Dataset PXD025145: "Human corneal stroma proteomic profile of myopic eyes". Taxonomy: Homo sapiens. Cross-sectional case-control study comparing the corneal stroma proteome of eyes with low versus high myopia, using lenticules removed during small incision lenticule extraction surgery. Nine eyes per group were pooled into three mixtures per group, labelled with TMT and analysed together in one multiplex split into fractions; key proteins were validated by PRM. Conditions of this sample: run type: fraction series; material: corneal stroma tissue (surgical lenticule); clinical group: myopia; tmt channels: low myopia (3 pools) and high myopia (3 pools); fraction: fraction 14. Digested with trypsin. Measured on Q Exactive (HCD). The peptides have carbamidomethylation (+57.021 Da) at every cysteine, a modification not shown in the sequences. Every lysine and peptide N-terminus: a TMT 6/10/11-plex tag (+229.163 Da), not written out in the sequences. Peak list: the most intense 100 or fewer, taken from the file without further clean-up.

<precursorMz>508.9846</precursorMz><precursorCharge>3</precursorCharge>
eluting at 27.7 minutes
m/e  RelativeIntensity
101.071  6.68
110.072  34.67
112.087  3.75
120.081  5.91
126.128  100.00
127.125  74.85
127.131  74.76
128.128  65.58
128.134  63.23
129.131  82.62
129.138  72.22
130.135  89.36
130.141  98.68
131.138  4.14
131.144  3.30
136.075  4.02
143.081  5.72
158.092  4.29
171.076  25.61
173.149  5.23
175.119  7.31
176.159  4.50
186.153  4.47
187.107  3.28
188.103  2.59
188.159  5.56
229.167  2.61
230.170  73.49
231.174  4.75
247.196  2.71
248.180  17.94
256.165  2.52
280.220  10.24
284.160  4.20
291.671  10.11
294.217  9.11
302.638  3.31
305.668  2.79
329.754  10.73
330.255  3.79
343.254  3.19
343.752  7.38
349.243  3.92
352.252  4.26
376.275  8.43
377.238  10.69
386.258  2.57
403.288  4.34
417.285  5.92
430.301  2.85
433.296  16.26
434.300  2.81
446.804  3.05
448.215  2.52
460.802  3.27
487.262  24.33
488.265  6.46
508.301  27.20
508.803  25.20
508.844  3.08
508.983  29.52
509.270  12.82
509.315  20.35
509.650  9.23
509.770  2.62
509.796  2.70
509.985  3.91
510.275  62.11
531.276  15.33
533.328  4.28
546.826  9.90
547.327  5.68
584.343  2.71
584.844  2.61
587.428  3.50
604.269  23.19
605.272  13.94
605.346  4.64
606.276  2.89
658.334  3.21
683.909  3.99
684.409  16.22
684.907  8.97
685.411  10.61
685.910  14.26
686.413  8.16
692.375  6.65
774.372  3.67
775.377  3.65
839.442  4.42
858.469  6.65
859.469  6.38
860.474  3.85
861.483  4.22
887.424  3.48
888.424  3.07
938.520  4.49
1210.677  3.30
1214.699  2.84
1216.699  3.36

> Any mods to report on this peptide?
Modifications to report: none.

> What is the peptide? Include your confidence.
KVFSGDGK 99%

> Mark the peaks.
y1 at 376.275, y2 at 433.296, y4 at 605.346, y5 at 692.375, y6 at 839.442, y7 at 938.520, b1 at 587.428, b1 2+ at 294.217, b2 2+ at 343.752, b3 2+ at 417.285, b4 2+ at 460.802, b6 2+ at 546.826, prec 3+ at 508.983, F immonium at 120.081, intact tag at 230.170, tag reporter at 126.128, tag reporter at 127.125, tag reporter at 127.131, tag reporter at 128.128, tag reporter at 128.134, tag reporter at 129.131, tag reporter at 129.138, tag reporter at 130.135, tag reporter at 130.141, tag reporter at 131.138, tag reporter at 131.144, intact tag M+1 at 231.174, y2 M+1 at 434.300, prec 3+ M+1 at 509.315, prec 3+ M+2 at 509.650, prec 3+ M+3 at 509.985, b6 2+ M+1 at 547.327

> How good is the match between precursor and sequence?
Theoretical m/z = 508.9833, thus error = +2.6 ppm.